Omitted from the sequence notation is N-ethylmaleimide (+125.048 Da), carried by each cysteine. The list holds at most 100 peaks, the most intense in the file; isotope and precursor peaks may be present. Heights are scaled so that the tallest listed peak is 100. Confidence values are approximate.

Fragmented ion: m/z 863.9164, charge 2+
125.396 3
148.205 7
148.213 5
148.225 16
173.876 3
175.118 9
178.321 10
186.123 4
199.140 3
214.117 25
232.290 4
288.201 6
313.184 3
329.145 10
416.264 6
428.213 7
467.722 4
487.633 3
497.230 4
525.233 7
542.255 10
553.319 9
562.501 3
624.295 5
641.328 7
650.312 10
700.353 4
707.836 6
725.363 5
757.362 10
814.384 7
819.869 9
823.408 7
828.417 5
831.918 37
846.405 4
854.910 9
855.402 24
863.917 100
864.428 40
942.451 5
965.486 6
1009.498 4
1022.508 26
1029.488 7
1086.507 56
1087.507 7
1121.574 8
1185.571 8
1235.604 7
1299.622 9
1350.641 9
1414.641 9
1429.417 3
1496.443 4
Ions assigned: 175.118 y1+ +R, 288.201 y2+ +I, 416.264 y3+ +Q, 553.319 y4+ +H, 700.353 y5+ +M(ox), 828.417 y6+ +Q, 942.451 y7+ +N, 1029.488 y8+ +S, 1086.507 y9+ +G, 1185.571 y10+ +V, 1299.622 y11+ +N, 650.312 y11++, 1414.641 y12+ +D, 707.836 y12++, 757.362 y13++ +V, 814.384 y14++ +N, 214.117 b2+ +VN, 313.184 b3+ +V, 428.213 b4+ +D, 542.255 b5+ +N, 641.328 b6+ +V, 965.486 y8-CH4SO+, 1022.508 y9-CH4SO+, 1121.574 y10-CH4SO+, 1350.641 y12-CH4SO+, 725.363 y13-CH4SO++, 525.233 b5-NH3+, 624.295 b6-NH3+, 186.123 a2+, 831.918 precursor-CH4SO++, 854.910 precursor-H2O++, 855.402 precursor-NH3++, 863.917 precursor++, 329.145 internal NVD, 1087.507 y9+ isotope
Sequence: VNVDNVGSNQM(ox)HQIR
ID confidence: 0.98
PTMs: oxidation on M11 | Formula: C69H115N25O25S | Theoretical neutral mass: 1725.8217 Da | Matched intensity: 77% | Cleavages seen: 14 of 14 | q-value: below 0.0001

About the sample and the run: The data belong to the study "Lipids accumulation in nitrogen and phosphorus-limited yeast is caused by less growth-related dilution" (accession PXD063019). Species in the dataset: Yarrowia lipolytica and Rhodotorula toruloides. Sample conditions: strain: IFO0880; material: cells; method: label-free data-dependent acquisition, Orbitrap Fusion Lumos. The peptides result from digestion with trypsin. Method used for fragmentation: HCD.